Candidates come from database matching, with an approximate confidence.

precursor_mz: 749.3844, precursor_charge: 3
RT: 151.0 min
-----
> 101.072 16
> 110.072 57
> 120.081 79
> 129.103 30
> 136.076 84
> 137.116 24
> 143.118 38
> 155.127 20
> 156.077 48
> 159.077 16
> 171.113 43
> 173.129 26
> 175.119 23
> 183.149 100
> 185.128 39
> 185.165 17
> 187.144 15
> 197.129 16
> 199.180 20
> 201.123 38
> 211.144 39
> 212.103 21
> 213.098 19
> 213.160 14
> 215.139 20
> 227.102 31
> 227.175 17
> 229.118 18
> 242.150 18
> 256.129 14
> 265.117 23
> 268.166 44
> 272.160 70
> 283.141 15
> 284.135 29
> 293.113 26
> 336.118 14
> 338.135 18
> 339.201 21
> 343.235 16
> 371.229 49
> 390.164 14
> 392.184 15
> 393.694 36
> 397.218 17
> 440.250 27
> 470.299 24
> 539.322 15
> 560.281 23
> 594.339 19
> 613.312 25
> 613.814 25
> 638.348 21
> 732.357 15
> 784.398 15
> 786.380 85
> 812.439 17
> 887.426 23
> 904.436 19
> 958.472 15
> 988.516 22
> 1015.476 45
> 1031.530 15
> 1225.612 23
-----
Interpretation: TGLVVYDSSVPIGATPEYLAGH
Est. probability: 99%
PTMs: none
Mass error: +2.1 ppm
Protein: 28S rRNA (cytosine(4447)-C(5))-methyltransferase (NOP2, P46087)
Protein positions: 344-365
Protein's organism: Homo sapiens
Stretches of unproven order: T1-G2, Y6-V10, P11-I12, P16-E17
Peak assignments: 156.077 = y1, 213.098 = y2, 284.135 = y3, 397.218 = y4, 560.281 = y5, 786.380 = y7, 393.694 = y7 2+, 887.426 = y8, 958.472 = y9, 1015.476 = y10, 1225.612 = y12, 613.312 = y12 2+, 159.077 = b2, 272.160 = b3, 371.229 = b4, 470.299 = b5, 904.436 = b9-H2O, 343.235 = a4, 242.150 = internal IGA, 268.166 = internal PIG, 339.201 = internal PIGA, 390.164 = internal PEY, 440.250 = internal PIGAT, 110.072 = Imm-H, 136.076 = Imm-Y, 613.814 = y12 2+ isotope

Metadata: Biological source: Homo sapiens. Fragmentation = HCD.